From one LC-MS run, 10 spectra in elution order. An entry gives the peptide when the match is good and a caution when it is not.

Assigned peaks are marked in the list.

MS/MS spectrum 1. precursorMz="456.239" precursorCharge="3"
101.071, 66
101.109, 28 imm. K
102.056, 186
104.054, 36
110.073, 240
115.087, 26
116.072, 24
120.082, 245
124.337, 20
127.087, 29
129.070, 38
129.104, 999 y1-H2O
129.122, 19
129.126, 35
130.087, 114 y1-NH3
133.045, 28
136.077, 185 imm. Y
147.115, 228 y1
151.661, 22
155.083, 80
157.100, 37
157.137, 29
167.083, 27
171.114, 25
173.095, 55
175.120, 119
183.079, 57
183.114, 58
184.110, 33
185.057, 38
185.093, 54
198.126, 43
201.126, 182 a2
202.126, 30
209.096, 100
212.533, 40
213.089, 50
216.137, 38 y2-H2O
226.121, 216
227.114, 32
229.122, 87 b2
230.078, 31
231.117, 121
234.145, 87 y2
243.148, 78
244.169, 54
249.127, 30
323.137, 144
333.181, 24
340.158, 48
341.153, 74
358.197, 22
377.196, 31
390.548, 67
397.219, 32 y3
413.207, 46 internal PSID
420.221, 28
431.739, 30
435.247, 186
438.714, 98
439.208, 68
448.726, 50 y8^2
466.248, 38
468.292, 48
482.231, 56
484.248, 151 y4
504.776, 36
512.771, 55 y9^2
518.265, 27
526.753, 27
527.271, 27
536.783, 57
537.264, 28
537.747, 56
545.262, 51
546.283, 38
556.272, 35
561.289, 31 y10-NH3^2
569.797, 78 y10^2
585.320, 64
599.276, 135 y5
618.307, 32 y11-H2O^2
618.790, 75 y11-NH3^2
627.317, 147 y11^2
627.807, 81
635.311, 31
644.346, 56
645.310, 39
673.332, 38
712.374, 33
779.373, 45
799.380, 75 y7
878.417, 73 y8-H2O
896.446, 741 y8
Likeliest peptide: IDNKPSIDSYSK
Confidence: confident
Formula: C59H95N15O22
Neutral mass: 1365.695 Da

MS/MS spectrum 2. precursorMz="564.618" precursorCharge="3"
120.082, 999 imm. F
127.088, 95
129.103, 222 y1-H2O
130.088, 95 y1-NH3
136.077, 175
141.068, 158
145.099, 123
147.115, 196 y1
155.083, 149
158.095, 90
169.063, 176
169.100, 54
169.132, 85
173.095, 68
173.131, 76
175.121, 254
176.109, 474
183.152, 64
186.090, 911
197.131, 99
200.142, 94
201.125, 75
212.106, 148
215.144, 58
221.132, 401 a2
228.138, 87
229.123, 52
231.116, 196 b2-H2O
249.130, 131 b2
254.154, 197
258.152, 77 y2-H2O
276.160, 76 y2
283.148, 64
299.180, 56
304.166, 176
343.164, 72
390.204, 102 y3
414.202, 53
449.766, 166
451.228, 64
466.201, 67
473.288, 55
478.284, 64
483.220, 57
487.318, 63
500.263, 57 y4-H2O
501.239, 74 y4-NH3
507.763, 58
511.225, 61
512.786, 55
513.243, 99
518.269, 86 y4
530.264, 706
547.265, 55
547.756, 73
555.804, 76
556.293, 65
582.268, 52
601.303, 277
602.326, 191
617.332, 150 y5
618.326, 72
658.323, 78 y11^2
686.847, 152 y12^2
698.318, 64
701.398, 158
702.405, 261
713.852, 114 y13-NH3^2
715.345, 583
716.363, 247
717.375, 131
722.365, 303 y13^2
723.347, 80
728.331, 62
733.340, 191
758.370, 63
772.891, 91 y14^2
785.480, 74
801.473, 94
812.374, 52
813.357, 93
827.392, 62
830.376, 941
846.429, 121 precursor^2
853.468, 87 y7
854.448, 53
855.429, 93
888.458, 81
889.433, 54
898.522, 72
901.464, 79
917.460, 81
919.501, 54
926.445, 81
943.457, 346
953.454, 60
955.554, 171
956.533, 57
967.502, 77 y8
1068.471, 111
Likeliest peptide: FTAGSNFNHVVQNEK
Confidence: confident
Formula: C74H110N22O24
Neutral mass: 1690.832 Da

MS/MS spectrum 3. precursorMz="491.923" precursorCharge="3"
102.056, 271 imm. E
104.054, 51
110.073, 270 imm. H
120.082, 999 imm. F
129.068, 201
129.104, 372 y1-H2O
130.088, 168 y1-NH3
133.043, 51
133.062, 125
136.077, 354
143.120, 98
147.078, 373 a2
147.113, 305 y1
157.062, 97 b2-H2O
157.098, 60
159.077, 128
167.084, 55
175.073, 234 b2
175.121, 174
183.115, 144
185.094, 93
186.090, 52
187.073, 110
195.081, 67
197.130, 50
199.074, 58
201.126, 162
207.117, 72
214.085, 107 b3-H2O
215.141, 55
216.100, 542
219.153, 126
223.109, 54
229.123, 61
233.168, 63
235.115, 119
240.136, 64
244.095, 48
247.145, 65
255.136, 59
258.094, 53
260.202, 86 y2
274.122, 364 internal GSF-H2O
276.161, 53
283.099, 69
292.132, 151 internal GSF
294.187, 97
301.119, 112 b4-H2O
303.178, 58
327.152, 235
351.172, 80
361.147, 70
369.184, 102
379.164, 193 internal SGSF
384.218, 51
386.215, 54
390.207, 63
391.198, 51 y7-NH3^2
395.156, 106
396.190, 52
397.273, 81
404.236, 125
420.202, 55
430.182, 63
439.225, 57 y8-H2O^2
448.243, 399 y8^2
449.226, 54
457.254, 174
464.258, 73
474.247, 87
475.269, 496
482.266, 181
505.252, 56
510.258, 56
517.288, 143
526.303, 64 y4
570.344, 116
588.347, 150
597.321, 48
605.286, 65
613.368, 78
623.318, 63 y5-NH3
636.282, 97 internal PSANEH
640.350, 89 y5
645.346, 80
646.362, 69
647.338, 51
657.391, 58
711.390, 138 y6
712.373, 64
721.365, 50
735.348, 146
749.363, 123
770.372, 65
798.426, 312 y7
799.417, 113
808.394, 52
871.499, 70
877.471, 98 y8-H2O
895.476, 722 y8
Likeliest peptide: SSGSFLPSANEHLK
Confidence: confident
Formula: C64H100N18O22
Neutral mass: 1472.747 Da

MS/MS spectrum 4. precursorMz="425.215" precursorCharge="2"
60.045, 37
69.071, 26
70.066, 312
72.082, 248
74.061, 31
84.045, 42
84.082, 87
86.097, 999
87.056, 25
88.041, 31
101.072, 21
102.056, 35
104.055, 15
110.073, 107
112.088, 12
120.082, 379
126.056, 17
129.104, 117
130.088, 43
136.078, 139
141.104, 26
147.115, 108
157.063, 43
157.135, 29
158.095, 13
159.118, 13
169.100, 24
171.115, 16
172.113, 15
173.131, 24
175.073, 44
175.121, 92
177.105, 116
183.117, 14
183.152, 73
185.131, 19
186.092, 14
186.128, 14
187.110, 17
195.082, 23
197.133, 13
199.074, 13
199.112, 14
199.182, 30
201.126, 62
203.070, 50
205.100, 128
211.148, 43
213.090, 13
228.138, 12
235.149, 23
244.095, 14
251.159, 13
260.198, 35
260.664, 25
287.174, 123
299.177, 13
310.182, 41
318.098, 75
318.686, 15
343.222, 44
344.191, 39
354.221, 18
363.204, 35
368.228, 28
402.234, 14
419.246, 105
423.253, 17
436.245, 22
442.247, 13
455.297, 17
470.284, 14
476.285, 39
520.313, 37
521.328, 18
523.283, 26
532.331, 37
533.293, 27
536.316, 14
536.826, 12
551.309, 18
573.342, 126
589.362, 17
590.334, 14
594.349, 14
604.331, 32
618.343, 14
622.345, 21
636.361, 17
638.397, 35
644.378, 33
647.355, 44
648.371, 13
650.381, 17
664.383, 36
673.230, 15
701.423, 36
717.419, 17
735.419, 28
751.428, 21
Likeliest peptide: unknown
Neutral mass: 848.415 Da

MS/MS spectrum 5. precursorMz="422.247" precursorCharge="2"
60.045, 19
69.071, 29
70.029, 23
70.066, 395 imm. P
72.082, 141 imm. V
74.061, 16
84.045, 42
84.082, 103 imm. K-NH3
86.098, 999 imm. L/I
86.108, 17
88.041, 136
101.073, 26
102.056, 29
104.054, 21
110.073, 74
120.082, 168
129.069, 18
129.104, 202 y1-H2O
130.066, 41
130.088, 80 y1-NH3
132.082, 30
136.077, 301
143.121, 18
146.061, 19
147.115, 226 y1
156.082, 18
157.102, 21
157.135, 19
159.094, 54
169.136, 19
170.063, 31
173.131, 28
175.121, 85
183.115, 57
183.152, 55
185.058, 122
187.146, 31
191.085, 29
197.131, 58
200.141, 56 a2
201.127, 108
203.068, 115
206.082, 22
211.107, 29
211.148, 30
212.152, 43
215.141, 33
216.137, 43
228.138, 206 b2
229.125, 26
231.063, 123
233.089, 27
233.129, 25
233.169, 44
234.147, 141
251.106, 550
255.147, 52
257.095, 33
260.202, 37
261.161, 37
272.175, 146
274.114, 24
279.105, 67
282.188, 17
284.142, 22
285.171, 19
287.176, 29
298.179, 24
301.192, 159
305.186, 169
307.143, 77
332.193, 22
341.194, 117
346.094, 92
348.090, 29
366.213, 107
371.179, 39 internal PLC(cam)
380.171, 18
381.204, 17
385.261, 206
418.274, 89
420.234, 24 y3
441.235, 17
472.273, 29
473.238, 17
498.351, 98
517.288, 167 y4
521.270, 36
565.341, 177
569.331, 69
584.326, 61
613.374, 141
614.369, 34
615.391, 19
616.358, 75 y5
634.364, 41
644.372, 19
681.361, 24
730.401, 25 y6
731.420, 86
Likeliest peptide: LNVPLC(cam)K
Confidence: fairly confident
Formula: C37H66N10O10S
Neutral mass: 842.479 Da

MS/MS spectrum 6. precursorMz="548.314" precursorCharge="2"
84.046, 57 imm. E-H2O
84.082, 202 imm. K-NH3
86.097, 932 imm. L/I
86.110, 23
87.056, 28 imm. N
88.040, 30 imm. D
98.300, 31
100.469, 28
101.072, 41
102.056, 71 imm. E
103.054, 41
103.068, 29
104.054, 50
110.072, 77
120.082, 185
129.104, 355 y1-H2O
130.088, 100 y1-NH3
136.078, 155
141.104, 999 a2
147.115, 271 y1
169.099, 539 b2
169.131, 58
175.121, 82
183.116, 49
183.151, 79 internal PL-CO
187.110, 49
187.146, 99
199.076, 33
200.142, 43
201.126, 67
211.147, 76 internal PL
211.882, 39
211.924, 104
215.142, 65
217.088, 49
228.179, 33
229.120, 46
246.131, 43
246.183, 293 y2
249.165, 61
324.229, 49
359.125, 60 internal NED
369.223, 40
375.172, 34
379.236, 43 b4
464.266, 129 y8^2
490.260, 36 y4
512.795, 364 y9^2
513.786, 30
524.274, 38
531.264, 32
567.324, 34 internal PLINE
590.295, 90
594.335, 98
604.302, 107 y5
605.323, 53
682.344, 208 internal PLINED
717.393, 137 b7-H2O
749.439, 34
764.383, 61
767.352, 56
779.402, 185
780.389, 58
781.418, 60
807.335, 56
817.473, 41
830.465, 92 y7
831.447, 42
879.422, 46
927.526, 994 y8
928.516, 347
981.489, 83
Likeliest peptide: APPLINEDVK
Confidence: confident
Formula: C49H82N12O16
Neutral mass: 1094.613 Da

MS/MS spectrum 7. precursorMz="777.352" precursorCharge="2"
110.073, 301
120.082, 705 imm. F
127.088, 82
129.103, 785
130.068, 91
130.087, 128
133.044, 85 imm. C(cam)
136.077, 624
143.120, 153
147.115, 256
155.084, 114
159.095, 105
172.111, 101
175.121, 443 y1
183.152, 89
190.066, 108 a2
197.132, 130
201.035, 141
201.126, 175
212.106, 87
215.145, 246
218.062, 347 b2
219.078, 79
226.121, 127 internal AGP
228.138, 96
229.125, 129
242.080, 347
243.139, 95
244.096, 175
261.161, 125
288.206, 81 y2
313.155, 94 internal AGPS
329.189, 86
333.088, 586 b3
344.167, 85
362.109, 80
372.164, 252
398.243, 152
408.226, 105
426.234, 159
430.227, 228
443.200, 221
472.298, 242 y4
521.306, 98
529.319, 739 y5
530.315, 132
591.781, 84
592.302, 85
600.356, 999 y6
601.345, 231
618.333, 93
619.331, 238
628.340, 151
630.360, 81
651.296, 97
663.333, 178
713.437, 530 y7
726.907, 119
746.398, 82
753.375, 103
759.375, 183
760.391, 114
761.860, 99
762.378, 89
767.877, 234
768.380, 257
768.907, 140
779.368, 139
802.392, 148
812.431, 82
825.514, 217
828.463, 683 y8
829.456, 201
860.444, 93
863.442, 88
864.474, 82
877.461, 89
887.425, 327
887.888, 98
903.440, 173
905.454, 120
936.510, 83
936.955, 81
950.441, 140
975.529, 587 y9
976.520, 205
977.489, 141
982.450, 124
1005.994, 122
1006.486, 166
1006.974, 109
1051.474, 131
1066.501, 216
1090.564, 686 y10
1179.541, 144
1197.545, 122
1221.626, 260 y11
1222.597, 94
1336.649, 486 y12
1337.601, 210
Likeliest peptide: GC(cam)DMDFDIAGPSIR
Confidence: confident
Formula: C64H100N18O23S2
Neutral mass: 1552.689 Da

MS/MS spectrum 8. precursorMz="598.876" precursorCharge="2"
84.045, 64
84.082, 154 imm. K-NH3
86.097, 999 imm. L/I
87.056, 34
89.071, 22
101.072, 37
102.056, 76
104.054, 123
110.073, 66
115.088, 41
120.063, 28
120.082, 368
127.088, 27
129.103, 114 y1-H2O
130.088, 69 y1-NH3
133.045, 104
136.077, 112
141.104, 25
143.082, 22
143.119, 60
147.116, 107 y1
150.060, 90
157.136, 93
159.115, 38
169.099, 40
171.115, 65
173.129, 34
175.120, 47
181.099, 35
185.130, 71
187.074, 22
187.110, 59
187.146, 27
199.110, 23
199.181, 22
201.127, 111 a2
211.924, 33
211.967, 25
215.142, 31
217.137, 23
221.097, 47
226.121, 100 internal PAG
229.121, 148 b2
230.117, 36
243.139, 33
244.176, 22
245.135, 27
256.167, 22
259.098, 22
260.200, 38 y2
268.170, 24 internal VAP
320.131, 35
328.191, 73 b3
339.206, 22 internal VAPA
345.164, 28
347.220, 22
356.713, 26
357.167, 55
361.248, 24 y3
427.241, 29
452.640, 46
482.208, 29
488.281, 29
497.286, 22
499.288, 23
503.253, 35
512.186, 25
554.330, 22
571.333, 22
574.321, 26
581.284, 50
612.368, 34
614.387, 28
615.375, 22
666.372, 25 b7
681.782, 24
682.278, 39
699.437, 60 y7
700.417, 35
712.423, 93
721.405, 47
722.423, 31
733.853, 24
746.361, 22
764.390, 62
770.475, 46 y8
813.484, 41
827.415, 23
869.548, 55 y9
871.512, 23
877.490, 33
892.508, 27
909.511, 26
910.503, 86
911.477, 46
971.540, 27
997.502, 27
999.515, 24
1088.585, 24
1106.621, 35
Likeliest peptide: DLVVAPAGITLK
Confidence: leaning
Neutral mass: 1195.737 Da

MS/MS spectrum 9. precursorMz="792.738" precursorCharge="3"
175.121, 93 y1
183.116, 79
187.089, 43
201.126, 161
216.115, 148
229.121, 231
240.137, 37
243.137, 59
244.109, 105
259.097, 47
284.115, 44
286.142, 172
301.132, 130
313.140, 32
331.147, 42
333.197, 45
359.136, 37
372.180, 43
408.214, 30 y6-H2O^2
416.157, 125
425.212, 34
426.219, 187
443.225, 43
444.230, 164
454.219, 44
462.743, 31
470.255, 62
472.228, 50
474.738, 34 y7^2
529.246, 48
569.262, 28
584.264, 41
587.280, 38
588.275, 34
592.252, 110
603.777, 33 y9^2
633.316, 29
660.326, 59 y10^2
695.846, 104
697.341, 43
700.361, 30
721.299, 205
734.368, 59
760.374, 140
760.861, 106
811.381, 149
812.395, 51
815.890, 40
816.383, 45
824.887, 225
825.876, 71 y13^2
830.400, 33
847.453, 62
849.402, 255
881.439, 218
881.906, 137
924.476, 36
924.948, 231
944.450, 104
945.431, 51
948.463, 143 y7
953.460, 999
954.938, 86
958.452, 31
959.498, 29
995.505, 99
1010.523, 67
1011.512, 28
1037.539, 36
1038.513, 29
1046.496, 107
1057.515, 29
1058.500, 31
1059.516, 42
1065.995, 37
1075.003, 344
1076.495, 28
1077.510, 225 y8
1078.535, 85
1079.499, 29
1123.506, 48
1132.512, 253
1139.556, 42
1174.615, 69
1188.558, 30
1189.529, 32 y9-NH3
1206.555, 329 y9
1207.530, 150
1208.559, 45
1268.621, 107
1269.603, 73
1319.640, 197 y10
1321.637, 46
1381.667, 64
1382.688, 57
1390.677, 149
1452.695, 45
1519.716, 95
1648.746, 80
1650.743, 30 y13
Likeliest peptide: LILDISADSEIEEN(deam)MVEWLR
Confidence: leaning
Neutral mass: 2375.192 Da

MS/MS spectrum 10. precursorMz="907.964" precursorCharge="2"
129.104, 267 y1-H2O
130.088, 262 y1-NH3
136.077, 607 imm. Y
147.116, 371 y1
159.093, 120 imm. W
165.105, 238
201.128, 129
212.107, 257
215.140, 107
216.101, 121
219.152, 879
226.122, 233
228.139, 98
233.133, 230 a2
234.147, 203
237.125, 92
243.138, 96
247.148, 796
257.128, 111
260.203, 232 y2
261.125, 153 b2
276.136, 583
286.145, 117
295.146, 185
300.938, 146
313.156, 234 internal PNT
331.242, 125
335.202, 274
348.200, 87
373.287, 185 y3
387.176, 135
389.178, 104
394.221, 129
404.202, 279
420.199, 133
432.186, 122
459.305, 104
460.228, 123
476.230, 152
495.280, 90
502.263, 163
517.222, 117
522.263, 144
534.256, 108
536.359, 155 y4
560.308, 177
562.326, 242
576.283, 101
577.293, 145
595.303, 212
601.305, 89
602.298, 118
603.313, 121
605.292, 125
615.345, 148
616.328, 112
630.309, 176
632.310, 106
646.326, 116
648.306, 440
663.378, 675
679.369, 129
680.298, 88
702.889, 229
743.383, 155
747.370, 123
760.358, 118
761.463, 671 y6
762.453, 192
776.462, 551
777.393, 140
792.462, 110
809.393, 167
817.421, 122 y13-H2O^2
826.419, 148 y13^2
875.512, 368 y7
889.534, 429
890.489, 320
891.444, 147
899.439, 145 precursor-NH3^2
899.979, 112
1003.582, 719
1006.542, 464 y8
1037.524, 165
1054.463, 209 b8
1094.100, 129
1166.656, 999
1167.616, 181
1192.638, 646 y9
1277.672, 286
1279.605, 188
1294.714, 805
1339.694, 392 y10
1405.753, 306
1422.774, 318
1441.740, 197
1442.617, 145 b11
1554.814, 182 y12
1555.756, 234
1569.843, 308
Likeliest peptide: YPNTFWMNPQYLIK
Confidence: confident
Formula: C88H123N19O21S
Neutral mass: 1813.913 Da

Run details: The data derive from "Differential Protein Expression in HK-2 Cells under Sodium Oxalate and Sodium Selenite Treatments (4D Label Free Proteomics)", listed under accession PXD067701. Biological source: Homo sapiens. Sample details: strain: HK-2; material: cells; treatment: sodium oxalate. Protease used: trypsin. Mass spectrometer Q Exactive, fragmentation HCD.